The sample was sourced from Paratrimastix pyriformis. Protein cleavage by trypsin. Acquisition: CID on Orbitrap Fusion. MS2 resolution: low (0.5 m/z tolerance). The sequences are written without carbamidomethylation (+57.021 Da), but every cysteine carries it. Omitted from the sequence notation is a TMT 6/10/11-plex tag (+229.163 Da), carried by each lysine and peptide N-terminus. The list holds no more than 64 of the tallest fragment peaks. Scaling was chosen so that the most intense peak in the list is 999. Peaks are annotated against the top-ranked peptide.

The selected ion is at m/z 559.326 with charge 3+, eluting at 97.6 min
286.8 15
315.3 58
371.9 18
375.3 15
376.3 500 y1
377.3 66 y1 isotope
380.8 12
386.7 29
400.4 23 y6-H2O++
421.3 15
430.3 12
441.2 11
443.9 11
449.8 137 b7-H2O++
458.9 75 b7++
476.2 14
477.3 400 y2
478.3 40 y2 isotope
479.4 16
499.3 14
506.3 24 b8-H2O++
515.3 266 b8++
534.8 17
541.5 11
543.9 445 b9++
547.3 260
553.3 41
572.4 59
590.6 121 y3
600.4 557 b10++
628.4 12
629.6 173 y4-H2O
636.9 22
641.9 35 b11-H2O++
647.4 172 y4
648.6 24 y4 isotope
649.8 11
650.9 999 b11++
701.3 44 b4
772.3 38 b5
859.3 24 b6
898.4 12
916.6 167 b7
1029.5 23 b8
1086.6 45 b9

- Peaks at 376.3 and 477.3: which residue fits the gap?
  That is a gap of 101.0, so it matches threonine (T) (residue mass 101.0).

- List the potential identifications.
  NDLEASGLGLTK - 99%

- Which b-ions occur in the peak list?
  b4, b5, b6, b7, b8, b9, b10 and b11.